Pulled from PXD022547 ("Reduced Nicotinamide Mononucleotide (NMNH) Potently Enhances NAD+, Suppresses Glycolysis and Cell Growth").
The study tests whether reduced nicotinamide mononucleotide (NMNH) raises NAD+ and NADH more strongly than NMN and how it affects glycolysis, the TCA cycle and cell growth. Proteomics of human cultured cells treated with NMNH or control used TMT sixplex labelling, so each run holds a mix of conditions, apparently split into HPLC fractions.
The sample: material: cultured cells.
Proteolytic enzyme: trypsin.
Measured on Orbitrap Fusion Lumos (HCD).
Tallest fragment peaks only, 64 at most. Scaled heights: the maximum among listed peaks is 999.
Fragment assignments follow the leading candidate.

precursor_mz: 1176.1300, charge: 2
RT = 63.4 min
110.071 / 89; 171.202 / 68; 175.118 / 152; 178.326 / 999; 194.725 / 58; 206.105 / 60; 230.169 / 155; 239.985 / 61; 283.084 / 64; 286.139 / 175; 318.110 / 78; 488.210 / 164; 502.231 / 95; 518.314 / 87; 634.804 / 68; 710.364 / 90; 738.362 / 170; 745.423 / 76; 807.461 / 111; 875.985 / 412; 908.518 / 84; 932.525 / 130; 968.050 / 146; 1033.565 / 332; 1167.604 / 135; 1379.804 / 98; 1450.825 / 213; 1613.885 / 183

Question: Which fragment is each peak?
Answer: 110.071 imm(H) | 175.118 y1 | 230.169 tag ion | 286.139 b3 | 318.110 int(ADM) | 488.210 b5 | 518.314 y4 | 710.364 a7 | 738.362 b7 | 807.461 y11^2 | 875.985 y12^2 | 908.518 y7 | 932.525 y13^2 | 968.050 y14^2 | 1033.565 y15^2 | 1167.604 precursor-17^2 | 1379.804 y9 | 1450.825 y10 | 1613.885 y11

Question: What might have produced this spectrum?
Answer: VADMALHYANK(+229.16)YNIMLVR, 0.99

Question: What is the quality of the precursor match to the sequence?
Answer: Error -1.6 ppm vs. calculated m/z 1176.1319.